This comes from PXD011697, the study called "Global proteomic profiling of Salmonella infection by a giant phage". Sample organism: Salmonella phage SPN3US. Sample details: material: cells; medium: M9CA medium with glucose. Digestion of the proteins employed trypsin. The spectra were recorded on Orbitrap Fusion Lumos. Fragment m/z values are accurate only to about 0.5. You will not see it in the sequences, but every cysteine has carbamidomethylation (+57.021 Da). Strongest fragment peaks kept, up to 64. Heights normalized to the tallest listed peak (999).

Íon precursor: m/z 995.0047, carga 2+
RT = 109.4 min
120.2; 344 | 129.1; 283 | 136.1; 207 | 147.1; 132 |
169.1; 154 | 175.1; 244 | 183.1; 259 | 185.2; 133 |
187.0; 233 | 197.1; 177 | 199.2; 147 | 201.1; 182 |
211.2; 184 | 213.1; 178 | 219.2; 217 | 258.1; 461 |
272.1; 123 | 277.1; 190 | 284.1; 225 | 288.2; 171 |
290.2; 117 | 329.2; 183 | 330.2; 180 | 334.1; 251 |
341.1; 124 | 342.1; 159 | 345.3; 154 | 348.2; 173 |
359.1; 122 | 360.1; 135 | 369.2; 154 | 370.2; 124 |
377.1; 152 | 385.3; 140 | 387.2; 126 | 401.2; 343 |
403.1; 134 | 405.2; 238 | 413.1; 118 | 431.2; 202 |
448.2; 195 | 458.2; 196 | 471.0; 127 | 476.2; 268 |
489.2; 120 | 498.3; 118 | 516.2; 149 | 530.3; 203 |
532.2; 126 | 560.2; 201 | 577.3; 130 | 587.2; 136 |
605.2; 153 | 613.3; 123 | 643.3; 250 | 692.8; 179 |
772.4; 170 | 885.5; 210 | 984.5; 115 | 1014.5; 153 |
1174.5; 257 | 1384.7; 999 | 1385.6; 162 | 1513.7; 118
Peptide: AGEFAEPICELELELLR
ID confidence: almost certain
Other candidates: -
Modified residues: only the fixed ones | Calculated monoisotopic mass: 1987.9925 Da | Error: +1.2 ppm | Explained intensity: 49% | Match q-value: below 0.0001 | Neutral mass: 1987.995 Da
Identified fragments: 120.2 is Imm-F, 129.1 is b2, 175.1 is y1, 258.1 is b3, 288.2 is y2, 377.1 is a4, 387.2 is b4-H2O, 401.2 is y3, 405.2 is b4, 448.2 is a5, 458.2 is b5-H2O, 476.2 is b5, 530.3 is y4, 577.3 is a6, 587.2 is b6-H2O, 605.2 is b6, 643.3 is y5, 692.8 is y11²⁺, 772.4 is y6, 885.5 is y7, 1014.5 is y8, 1174.5 is y9, 1384.7 is y11, 1385.6 is y11 isotope, 1513.7 is y12